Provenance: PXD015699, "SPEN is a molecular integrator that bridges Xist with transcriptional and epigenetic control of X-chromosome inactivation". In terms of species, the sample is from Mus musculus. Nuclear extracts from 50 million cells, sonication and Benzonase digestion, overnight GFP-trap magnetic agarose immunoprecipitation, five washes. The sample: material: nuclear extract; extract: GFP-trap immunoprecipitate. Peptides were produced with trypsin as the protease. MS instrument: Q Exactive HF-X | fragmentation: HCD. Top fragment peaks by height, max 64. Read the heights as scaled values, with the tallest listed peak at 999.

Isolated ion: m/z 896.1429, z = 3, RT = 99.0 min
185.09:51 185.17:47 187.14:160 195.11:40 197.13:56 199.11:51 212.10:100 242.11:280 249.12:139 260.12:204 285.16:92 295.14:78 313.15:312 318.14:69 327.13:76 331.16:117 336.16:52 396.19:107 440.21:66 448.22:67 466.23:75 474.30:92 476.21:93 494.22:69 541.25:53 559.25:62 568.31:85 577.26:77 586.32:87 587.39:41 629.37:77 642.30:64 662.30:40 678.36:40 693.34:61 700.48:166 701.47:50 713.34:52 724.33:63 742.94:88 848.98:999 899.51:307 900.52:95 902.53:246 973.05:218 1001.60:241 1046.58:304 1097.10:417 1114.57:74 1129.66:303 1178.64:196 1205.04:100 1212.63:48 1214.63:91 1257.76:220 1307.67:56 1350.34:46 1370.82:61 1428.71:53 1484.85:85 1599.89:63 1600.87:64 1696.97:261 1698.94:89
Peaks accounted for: 199.11: internal TP | 242.11: b3-H2O | 249.12: internal TF | 260.12: b3 | 295.14: internal FF | 313.15: b4-H2O | 318.14: internal TAY-H2O | 327.13: internal PN(+0.98)N | 331.16: b4 | 336.16: internal TAY | 396.19: internal TFF | 440.21: internal PN(+0.98)NI | 474.30: y4 | 476.21: b5-H2O | 494.22: b5 | 568.31: internal PN(+0.98)NIK | 577.26: b6-H2O | 587.39: y5 | 629.37: y11++ | 700.48: y6 | 724.33: b7-H2O | 742.94: y13++ | 848.98: y15++ | 899.51: y16++ | 902.53: y8 | 973.05: y17++ | 1001.60: y9 | 1046.58: y18++ | 1097.10: y19++ | 1129.66: y10 | 1178.64: y20++ | 1257.76: y11 | 1370.82: y12 | 1484.85: y13 | 1599.89: y14 | 1696.97: y15
Proposed peptide: TGTAYTFFTPN(+0.98)NIKQVSDLISVLR, fair / TGTAYTFFTPNN(+0.98)IKQVSDLISVLR, speculative
The doubt is over which residue is modified.
Source protein: Probable ATP-dependent RNA helicase DDX5 (Ddx5, Q61656)